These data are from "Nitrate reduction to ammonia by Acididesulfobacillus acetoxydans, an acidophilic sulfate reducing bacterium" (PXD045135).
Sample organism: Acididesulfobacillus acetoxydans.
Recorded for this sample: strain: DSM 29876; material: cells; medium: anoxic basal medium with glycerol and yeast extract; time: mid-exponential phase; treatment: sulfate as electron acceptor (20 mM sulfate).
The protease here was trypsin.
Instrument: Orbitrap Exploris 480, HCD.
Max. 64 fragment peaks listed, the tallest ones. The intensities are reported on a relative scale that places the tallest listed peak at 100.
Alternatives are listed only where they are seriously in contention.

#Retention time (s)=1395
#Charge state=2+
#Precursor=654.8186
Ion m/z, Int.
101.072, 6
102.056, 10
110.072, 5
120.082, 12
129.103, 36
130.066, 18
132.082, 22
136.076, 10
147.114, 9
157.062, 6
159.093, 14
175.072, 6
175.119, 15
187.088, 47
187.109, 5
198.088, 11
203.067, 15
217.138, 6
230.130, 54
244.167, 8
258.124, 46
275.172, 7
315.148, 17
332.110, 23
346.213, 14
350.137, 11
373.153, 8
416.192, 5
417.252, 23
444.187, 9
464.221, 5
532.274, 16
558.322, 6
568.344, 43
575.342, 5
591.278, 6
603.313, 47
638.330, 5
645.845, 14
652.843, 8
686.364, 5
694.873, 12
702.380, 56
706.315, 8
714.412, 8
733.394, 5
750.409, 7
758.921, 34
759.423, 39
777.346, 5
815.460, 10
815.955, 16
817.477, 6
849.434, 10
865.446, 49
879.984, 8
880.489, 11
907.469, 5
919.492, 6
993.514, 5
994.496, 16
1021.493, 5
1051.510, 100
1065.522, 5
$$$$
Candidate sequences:
1) AWGEYVADAAQK, confident, 99%
Modified residues: none | Molecular formula: C59H85N15O19 | Calculated monoisotopic mass: 1307.6146 Da | Precursor error: +6.1 ppm | Share of listed intensity explained: 54% | Bond coverage: 10 of 11 | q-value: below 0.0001 | From protein: Uncharacterized protein (DEACI_2859, A0A8S0XC92) | Residues: 106-117 | Organism: Acididesulfobacillus acetoxydans | Observed mass: 1307.623 Da
Interpreted peaks: 101.07 = imm Q, 102.06 = imm E, 129.10 = y1-H2O, 136.08 = imm Y, 147.11 = y1, 159.09 = imm W, 230.13 = a2, 258.12 = b2, 275.17 = y2, 315.15 = b3, 346.21 = y3, 350.14 = int GEY, 373.15 = int WGE, 416.19 = a4, 417.25 = y4, 444.19 = b4, 532.27 = y5, 603.31 = y6, 702.38 = y7, 706.32 = b6, 777.35 = b7, 865.45 = y8, 994.50 = y9, 1051.51 = y10